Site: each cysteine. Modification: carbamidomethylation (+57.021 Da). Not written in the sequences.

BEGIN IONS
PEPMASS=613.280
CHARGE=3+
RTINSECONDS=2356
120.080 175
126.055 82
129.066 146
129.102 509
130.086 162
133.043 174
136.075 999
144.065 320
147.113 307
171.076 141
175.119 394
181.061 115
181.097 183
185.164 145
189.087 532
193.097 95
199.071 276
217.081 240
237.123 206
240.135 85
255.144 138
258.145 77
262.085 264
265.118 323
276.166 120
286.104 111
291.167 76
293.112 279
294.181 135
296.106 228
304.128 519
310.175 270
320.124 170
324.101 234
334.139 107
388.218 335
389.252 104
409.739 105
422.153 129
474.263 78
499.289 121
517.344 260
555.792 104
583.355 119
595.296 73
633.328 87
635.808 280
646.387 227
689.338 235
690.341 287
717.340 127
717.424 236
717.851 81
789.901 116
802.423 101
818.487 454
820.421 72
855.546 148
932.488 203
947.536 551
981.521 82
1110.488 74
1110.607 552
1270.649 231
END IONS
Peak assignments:
y1 175.119
y2 276.166
y3 389.252
y4 517.344
y5 646.387
y6 717.424
y7++ 409.739
y8++ 474.263
y9++ 555.792
y10++ 635.808
y11++ 717.340
b2 217.081
b2-H2O 199.071
b3-H2O 286.104
a2 189.087
C(cam) immonium 133.043
Y immonium 136.075
Interpretation: DTSTYCYETAEKITR - 99%
Monoisotopic mass: 1836.8200 Da
Backbone bonds with an ion: 12 of 14
Organism: Homo sapiens

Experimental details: Sample species: Homo sapiens. Conditions of this sample: clinical group: histologically normal; time: fetal; material: gut; extract: basic reversed-phase peptide fractionation; method: basic reversed-phase fractionation, LTQ Orbitrap Elite; fraction: 19. Method used for fragmentation: HCD.